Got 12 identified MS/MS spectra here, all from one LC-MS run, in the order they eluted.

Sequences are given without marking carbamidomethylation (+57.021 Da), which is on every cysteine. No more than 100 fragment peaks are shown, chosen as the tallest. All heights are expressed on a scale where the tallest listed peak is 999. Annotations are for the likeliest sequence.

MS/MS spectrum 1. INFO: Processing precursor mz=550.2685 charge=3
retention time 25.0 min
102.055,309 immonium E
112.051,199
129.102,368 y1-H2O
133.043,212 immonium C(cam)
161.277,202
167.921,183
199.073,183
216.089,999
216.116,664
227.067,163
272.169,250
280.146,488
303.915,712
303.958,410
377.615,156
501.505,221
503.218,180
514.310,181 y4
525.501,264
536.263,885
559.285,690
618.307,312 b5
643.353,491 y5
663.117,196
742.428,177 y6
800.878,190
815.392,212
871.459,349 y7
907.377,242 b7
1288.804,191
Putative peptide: RVTCTCEVENRPK
Confidence: good, 90%
Modified residues: only the fixed ones
Precursor mass error: +0.9 ppm
Share of listed intensity explained: 26%
Protein: N-chimaerin (Chn1, Q91V57)
Neutral mass: 1647.784 Da

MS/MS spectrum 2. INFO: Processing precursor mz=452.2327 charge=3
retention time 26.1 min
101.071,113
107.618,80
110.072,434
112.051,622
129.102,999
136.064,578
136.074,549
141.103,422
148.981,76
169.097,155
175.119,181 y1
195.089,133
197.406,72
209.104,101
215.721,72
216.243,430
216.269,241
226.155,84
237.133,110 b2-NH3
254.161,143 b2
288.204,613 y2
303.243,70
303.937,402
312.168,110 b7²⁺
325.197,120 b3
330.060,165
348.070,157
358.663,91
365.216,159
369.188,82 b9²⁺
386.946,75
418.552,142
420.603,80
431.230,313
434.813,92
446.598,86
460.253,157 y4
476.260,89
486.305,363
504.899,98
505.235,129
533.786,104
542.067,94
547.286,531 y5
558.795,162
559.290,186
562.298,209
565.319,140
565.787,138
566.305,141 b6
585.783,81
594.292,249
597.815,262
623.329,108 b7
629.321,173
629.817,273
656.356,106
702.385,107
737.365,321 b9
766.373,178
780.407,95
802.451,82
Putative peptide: RPAPSGGGGASGDLR
Confidence: firm, 99%
Modified residues: none
Precursor mass error: +1.0 ppm
Share of listed intensity explained: 20%
Protein: mRNA decay activator protein ZFP36L2 (Zfp36l2, P23949)
Neutral mass: 1353.676 Da

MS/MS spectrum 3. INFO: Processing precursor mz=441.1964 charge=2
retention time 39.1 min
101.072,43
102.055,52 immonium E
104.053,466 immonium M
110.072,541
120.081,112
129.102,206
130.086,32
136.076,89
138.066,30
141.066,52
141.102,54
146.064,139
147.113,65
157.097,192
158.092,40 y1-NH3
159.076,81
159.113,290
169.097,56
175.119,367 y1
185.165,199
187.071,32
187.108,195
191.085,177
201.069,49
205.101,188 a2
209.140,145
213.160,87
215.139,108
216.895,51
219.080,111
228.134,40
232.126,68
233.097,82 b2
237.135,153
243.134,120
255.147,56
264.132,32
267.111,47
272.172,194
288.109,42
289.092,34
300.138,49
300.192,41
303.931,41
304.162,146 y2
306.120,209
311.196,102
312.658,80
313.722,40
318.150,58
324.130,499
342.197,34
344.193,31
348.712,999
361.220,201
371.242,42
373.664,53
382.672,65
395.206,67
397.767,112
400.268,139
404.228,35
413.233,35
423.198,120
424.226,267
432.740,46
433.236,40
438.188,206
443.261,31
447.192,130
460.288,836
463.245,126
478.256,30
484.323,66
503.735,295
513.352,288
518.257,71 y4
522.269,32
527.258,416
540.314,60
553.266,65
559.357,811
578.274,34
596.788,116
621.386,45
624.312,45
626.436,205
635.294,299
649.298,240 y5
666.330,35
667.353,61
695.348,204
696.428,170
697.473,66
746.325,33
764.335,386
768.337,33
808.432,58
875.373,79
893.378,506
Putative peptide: TMMVDER
Confidence: good, 90%
Modified residues: none
Precursor mass error: -0.0 ppm
Share of listed intensity explained: 11%
Protein: Ras association (RalGDS/AF-6) and pleckstrin homology domains 1 (Raph1, F2Z3U3)
Neutral mass: 880.378 Da
Likely co-fragmented peptide: RPGTDPALLKPR, 3+, precursor 440.93. Ions: y2 272.172, y3 400.268, y4 513.352, b5 527.258, b6 624.312, y5 626.436, b7 695.348, y6 697.473, b8 808.432

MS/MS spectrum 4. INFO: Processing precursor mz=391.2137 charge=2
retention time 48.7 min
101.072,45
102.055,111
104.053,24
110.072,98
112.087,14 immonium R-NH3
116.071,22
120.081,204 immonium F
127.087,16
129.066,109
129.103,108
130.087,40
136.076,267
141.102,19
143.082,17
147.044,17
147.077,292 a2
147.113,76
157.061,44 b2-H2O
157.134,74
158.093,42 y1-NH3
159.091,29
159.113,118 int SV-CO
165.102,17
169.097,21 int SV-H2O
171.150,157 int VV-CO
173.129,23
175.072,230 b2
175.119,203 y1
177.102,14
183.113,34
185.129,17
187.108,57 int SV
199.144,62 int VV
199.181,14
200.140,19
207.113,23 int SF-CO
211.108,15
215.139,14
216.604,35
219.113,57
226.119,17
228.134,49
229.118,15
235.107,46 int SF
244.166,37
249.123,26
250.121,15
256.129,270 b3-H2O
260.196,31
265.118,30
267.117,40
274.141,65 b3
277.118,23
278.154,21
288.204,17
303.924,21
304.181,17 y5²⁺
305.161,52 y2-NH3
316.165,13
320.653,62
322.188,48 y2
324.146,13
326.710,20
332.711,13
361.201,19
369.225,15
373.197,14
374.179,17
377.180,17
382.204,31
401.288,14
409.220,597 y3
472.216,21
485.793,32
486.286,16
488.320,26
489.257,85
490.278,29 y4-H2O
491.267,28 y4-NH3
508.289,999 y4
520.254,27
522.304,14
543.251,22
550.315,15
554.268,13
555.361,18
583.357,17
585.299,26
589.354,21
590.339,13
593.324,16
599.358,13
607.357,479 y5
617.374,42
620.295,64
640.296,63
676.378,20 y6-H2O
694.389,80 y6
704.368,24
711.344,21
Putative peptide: SSVVSFR
Confidence: firm, 99%
Modified residues: none
Precursor mass error: -0.2 ppm
Share of listed intensity explained: 62%
Protein: Desmoglein-2 (Dsg2, O55111)
Neutral mass: 780.413 Da

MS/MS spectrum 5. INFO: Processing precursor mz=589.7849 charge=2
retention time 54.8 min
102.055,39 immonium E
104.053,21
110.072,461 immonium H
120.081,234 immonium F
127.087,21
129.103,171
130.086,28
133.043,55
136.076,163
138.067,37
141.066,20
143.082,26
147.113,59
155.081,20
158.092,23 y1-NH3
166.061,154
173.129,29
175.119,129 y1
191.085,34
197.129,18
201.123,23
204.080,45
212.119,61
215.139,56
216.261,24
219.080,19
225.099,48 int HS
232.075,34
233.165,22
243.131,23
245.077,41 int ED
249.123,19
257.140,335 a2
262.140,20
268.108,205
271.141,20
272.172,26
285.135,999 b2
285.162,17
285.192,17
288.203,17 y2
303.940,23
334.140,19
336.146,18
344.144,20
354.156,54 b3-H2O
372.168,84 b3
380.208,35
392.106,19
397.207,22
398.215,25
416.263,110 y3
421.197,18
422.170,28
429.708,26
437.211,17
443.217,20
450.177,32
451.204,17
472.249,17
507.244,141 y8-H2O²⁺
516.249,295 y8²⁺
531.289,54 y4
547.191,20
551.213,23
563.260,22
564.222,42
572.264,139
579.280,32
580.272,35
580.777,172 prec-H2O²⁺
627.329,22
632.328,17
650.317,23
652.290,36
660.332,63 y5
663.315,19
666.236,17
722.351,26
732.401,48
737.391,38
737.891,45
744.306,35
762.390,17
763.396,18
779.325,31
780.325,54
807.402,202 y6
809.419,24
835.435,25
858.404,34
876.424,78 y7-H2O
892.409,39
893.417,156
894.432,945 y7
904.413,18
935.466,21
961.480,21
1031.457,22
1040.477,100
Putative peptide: FHSFEDQLR
Confidence: firm, 99%
Modified residues: none
Precursor mass error: +3.1 ppm
Share of listed intensity explained: 60%
Protein: OCIA domain-containing protein 2 (Ociad2, Q9D8W7)
Neutral mass: 1177.555 Da
Likely co-fragmented peptide: HFILDECDK, 2+, precursor 588.77. Ions: y1 147.113, y2 262.140, y3 422.170, y4 551.213, y5 666.236, y6 779.325, y7 892.409

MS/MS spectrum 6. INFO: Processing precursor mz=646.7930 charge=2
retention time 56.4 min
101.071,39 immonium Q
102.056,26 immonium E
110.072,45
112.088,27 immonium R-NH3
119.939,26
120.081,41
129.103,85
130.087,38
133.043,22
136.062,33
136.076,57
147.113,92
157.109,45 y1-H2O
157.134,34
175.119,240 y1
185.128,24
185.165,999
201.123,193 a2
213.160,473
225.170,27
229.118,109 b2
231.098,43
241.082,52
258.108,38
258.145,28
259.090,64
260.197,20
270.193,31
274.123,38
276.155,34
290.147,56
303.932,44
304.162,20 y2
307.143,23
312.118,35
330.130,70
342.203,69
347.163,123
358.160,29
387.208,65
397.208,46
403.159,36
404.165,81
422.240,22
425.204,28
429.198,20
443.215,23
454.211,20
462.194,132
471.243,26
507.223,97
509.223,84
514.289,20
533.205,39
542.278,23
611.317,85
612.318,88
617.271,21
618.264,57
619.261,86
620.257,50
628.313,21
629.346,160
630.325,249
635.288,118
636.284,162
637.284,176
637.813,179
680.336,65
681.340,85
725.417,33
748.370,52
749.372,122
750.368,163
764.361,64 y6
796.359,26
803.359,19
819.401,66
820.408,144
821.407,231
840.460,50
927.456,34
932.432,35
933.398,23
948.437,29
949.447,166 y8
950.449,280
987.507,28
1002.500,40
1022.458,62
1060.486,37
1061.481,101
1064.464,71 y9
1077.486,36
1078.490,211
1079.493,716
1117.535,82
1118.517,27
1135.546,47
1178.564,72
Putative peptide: DLDGQESMIER
Confidence: good, 90%
Modified residues: none
Precursor mass error: +0.0 ppm
Share of listed intensity explained: 11%
Protein: Ubiquitin carboxyl-terminal hydrolase 16 (Usp16, Q99LG0)
Neutral mass: 1291.571 Da
Likely co-fragmented peptide: LVEEAIQCAEK, 2+, precursor 645.32. Ions: y1 147.113, b2 213.160, y2 276.155, b3 342.203, b4 471.243, y4 507.223, y6 748.370, y7 819.401, y9 1077.486

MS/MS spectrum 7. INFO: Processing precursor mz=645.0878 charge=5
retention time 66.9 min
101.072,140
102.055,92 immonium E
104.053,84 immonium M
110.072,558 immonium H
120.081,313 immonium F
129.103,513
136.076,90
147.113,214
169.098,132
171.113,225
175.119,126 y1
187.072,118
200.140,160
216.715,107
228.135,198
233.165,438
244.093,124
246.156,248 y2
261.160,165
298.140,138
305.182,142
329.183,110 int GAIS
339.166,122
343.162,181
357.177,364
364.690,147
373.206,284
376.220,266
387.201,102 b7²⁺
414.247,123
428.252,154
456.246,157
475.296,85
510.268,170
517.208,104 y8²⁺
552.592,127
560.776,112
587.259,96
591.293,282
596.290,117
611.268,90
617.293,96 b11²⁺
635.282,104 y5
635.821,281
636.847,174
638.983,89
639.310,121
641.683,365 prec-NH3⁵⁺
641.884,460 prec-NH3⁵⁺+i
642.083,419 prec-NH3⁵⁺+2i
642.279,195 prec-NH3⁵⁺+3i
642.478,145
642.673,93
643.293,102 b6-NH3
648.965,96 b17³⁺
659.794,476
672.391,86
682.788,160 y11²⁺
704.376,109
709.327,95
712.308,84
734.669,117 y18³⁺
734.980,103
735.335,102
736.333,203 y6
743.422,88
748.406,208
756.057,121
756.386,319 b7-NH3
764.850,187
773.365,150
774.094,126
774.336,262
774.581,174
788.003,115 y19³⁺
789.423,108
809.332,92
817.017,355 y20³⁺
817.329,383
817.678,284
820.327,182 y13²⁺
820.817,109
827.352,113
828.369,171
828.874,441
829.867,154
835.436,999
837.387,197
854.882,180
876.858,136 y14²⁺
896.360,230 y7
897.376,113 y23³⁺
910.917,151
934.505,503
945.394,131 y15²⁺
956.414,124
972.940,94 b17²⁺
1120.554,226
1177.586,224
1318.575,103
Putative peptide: KCDKGAISCVNVHICDSPFHCTMEEAR
Confidence: firm, 99%
Modified residues: only the fixed ones
Precursor mass error: +1.4 ppm
Share of listed intensity explained: 30%
Protein: Inorganic pyrophosphatase 2, mitochondrial (Ppa2, Q91VM9)
Neutral mass: 3220.403 Da
Likely co-fragmented peptide: LGGEVSCLVAGTK, 2+, precursor 645.84. Ions: y1 147.113, b2 171.113, b3 228.135, y3 305.182, b4 357.177, y4 376.220, b5 456.246, y7 748.406, y8 835.436, y9 934.505, y12 1177.586

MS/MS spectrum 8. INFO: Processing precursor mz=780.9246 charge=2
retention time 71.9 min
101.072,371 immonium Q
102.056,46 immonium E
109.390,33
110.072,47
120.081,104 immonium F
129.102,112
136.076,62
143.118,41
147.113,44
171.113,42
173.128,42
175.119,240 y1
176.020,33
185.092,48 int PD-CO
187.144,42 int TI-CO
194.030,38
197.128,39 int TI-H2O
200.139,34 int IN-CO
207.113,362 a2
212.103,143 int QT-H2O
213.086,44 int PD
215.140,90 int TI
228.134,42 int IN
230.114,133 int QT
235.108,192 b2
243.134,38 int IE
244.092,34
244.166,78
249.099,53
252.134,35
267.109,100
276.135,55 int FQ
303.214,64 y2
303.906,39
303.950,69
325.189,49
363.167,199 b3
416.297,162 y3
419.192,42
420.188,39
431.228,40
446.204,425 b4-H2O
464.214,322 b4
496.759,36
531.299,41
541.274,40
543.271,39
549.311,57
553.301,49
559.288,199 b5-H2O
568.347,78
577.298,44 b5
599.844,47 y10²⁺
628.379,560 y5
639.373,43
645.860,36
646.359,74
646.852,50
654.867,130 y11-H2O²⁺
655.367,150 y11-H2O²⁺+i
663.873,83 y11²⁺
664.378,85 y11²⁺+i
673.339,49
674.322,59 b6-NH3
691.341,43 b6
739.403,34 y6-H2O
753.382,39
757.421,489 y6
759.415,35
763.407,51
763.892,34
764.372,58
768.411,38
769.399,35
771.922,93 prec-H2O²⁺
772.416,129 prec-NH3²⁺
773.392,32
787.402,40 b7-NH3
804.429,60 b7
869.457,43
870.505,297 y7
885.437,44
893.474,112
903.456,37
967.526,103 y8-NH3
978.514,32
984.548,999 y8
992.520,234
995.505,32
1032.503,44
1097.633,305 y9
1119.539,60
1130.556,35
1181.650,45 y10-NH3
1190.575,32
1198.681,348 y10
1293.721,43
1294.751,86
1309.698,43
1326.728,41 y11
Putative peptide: SFQTINIEPDIKR
Confidence: firm, 99%
Modified residues: none
Precursor mass error: +2.5 ppm
Share of listed intensity explained: 73%
Protein: Glutathione peroxidase 2 (Gpx2, Q9JHC0)
Neutral mass: 1559.835 Da

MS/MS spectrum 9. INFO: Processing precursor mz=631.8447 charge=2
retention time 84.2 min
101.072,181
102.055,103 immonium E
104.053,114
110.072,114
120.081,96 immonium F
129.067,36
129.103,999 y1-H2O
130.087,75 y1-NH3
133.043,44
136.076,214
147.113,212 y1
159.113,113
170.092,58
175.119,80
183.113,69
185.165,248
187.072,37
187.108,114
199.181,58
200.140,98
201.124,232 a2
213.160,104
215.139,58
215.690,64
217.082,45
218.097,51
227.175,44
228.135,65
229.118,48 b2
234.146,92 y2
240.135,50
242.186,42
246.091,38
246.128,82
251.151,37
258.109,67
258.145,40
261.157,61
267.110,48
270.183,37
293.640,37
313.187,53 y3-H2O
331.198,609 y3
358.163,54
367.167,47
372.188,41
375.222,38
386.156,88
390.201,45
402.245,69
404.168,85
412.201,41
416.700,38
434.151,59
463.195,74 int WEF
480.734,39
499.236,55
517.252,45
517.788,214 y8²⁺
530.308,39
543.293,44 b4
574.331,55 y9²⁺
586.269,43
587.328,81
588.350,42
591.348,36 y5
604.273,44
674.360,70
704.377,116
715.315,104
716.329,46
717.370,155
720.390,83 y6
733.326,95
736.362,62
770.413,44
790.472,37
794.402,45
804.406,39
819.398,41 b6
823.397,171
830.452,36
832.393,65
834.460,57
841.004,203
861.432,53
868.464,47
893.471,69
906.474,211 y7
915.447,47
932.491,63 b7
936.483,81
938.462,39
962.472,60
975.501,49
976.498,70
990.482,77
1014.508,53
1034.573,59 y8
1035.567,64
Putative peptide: DIKWEFIPSK
Confidence: firm, 99%
Modified residues: none
Precursor mass error: +3.3 ppm
Share of listed intensity explained: 38%
Protein: V-type proton ATPase catalytic subunit A (Atp6v1a, P50516)
Neutral mass: 1261.675 Da
Likely co-fragmented peptide: EHHLSEVQNMASEEKLEQVLSSMKENK, 5+, precursor 631.71. Ions: y2 261.157, b2 267.110, y3 390.201, b3 404.168, b4 517.252, b6 733.326, y6 736.362, y7 823.397, b7 832.393, y8 936.483

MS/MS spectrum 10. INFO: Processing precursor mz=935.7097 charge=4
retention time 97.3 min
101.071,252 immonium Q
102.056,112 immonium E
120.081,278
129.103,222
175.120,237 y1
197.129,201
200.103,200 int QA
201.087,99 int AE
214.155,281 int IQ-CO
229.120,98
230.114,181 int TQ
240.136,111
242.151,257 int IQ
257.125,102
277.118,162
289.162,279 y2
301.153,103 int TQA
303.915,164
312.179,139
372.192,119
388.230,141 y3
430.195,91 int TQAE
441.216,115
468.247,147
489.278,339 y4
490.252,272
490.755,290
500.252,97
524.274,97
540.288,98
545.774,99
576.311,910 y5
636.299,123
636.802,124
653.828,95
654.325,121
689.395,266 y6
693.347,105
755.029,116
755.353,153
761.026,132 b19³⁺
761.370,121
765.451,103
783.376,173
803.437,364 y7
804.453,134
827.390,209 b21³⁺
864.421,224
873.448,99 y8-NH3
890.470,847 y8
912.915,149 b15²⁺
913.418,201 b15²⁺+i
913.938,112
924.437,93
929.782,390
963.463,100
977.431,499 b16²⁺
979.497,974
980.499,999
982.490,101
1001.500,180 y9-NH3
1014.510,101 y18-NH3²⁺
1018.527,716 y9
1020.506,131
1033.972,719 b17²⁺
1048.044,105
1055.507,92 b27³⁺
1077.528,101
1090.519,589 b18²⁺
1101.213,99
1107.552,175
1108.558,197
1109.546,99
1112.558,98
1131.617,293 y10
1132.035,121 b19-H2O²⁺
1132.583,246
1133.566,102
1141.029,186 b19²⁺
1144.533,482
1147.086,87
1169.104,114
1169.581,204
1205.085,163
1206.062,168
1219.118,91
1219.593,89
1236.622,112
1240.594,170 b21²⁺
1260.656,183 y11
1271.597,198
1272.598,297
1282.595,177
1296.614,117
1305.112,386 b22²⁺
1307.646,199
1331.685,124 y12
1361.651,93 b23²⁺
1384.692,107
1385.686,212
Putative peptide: LKNSCISEEERDAYEELLTQAEIQSNISTVNR
Confidence: firm, 99%
Modified residues: only the fixed ones
Precursor mass error: +2.4 ppm
Share of listed intensity explained: 47%
Protein: Ras GTPase-activating-like protein IQGAP2 (Iqgap2, Q3UQ44)
Neutral mass: 3738.810 Da

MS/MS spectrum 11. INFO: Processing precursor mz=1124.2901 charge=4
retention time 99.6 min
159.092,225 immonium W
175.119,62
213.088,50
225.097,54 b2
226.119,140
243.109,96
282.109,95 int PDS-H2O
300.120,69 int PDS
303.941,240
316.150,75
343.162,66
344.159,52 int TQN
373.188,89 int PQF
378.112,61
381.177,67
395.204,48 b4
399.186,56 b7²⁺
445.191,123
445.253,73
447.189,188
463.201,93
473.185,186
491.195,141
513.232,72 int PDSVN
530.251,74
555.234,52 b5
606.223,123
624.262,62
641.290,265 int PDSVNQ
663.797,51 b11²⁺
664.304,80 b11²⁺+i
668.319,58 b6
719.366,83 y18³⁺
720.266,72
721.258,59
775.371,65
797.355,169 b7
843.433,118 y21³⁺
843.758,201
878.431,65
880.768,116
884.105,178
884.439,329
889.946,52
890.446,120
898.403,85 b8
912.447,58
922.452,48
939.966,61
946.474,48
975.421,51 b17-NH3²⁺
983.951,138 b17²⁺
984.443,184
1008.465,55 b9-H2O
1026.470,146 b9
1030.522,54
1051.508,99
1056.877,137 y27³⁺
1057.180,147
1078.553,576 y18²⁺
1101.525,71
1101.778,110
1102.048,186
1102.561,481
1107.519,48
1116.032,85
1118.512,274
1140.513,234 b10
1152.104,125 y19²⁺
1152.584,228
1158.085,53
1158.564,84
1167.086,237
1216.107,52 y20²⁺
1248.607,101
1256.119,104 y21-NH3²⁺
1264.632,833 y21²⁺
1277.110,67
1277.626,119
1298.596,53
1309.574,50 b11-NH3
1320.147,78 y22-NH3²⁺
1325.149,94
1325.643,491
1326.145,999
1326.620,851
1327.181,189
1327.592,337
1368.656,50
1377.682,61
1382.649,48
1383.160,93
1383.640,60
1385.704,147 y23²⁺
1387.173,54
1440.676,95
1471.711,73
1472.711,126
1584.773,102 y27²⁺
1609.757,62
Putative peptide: HSGLCLETQNWPDSVNQPQFPPALLRPGEEYNHTTWFK
Confidence: good, 90%
Modified residues: only the fixed ones
Precursor mass error: +0.6 ppm
Share of listed intensity explained: 32%
Protein: Galactose mutarotase (Galm, Q8K157)
Neutral mass: 4493.131 Da

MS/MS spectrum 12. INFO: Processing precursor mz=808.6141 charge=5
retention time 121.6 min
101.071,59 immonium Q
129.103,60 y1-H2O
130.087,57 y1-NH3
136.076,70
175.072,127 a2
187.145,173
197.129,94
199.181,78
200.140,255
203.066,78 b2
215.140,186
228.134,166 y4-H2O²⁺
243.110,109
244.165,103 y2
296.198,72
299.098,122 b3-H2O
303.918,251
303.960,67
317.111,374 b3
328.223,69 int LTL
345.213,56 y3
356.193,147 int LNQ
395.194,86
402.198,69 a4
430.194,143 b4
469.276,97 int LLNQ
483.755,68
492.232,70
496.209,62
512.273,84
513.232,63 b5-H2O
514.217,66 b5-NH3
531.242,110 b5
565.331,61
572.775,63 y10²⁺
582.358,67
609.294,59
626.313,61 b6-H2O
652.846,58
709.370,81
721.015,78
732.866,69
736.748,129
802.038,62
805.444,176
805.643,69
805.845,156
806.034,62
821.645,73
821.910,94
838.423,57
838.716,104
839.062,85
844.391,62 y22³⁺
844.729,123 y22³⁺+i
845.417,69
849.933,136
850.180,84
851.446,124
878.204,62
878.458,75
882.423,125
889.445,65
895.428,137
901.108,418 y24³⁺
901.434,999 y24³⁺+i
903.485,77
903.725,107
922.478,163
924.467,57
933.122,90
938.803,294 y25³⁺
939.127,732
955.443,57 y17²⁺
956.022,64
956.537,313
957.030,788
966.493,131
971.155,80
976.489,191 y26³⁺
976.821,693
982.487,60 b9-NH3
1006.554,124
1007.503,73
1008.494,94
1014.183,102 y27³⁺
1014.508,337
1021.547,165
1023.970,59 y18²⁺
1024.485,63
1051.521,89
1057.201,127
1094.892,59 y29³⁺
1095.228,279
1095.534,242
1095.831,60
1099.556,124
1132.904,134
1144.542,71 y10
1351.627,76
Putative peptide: DSNLTLLNQLLLGLQQDLHHNQDASLHSSCTVQTPK
Confidence: good, 90%
Modified residues: only the fixed ones
Precursor mass error: +2.8 ppm
Share of listed intensity explained: 33%
Protein: Large ribosomal subunit protein bL17m (Mrpl17, Q9D8P4)
Neutral mass: 4038.034 Da

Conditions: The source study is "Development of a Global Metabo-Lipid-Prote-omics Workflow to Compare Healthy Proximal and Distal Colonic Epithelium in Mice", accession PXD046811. The sample was obtained from Mus musculus. Conditions of this sample: genotype: wild type; health: healthy. The protein sample was treated with trypsin for digestion. Note that the data were acquired on Q Exactive HF-X with HCD fragmentation.